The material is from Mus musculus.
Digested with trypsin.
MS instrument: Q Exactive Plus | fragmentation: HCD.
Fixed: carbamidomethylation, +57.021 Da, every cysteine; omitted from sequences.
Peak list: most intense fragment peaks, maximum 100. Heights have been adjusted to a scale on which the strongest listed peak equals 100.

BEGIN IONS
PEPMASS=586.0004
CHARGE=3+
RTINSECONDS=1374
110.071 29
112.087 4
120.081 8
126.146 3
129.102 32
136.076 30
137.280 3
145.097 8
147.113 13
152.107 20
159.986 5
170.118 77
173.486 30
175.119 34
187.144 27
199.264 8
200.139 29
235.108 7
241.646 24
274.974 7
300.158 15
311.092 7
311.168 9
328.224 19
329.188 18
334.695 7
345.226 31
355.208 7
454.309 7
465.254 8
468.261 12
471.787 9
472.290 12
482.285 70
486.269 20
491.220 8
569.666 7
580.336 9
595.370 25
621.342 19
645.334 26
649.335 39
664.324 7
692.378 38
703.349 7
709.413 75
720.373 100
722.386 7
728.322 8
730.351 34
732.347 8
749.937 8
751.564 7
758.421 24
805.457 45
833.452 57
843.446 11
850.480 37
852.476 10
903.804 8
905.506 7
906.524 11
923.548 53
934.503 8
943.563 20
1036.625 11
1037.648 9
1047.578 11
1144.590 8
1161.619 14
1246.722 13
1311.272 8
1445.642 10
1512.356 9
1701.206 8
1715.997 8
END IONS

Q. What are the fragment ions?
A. 175.119 -> y1 +R | 345.226 -> y3 +GI | 482.285 -> y4 +H | 241.646 -> y4^2+ | 595.370 -> y5 +I | 709.413 -> y6 +N | 355.208 -> y6^2+ | 923.548 -> y7 +K[hydroxyisobutyryl] | 1036.625 -> y8 +I | 486.269 -> b4 | 649.335 -> b5 +Y | 720.373 -> b6 +A | 833.452 -> b7 +I | 1047.578 -> b8 +K[hydroxyisobutyryl] | 1161.619 -> b9 +N | 465.254 -> y4-17 | 692.378 -> y6-17 | 906.524 -> y7-17 | 468.261 -> b4-18 | 703.349 -> b6-17 | 1144.590 -> b9-17 | 621.342 -> a5 | 805.457 -> a7 | 580.336 -> precursor-17^3+ | 235.108 -> int(YA) | 328.224 -> int(IK[hydroxyisobutyryl]) | 110.071 -> imm(H) | 112.087 -> imm(R-17) | 136.076 -> imm(Y)

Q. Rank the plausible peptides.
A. {"REISYAIK[hydroxyisobutyryl]NIHGIR": "90%"}

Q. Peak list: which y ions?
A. y1, y3, y4, y5, y6, y7 and y8.

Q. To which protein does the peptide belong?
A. Dynamin-1 (Dnm1, P39053), residues 386 to 399 (not unique: other genes encoding it, 1).

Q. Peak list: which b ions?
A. b4, b5, b6, b7, b8 and b9.

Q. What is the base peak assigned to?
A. Peak m/z 720.373 -> b6: the first 6 residues (REISYA), charge 1+.